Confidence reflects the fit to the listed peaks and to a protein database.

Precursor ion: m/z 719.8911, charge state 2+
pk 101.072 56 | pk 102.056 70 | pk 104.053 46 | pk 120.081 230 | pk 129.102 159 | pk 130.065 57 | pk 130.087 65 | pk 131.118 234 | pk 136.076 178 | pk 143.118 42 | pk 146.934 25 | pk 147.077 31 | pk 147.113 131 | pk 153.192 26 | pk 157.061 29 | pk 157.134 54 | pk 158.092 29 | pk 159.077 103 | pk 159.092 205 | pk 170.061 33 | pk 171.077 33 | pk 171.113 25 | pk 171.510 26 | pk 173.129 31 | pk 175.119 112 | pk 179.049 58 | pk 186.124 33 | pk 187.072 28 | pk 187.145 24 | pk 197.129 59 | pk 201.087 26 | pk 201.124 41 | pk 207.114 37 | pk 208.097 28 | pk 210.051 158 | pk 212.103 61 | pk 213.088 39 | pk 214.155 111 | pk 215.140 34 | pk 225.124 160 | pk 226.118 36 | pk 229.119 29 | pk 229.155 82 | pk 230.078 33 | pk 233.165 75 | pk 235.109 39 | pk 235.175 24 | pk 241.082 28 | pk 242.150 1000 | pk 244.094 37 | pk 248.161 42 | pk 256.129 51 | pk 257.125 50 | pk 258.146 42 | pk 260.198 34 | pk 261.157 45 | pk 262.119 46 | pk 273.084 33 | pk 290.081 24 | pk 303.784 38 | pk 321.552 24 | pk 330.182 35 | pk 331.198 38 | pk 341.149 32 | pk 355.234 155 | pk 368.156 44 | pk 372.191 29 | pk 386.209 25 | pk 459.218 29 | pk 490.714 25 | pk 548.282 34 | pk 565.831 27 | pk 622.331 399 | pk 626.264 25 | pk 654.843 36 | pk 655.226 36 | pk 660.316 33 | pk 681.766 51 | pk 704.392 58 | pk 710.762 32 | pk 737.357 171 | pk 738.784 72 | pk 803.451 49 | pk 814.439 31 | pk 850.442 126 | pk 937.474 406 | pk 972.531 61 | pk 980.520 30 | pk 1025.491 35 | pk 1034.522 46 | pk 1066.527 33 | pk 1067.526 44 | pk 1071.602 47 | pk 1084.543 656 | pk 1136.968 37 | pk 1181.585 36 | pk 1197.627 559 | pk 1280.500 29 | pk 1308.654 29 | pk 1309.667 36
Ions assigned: 101.072 [immonium Q], 120.081 [immonium F], 136.076 [immonium Y], 158.092 [y1-NH3], 173.129 [internal SL-CO], 175.119 [y1], 201.124 [internal SL], 207.114 [internal FS-CO], 214.155 [a2], 225.124 [b2-NH3], 229.119 [internal LD], 233.165 [internal IF-CO], 235.109 [internal FS], 242.150 [b2], 261.157 [internal IF], 355.234 [b3], 548.282 [y4-NH3], 622.331 [y5], 737.357 [y6], 850.442 [y7], 937.474 [y8], 1066.527 [y9-H2O], 1067.526 [y9-H2O isotope], 1084.543 [y9], 1197.627 [y10], 1308.654 [y11-NH3], 1309.667 [y11-NH3 isotope]
Likeliest peptide: IQIFSLDGNYLR
Assignment confidence: 0.99
Competing matches: none found
Modifications: none
Chemical formula: C66H103N17O19
Error: +4.2 ppm
Matched intensity: 57%
Backbone bonds with an ion: 7 of 11

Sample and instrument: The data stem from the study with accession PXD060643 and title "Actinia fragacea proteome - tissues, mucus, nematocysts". The biological material was derived from Actinia fragacea. Cleavage enzyme: trypsin. The mass spectrometer used was Q Exactive HF, with HCD as the fragmentation method.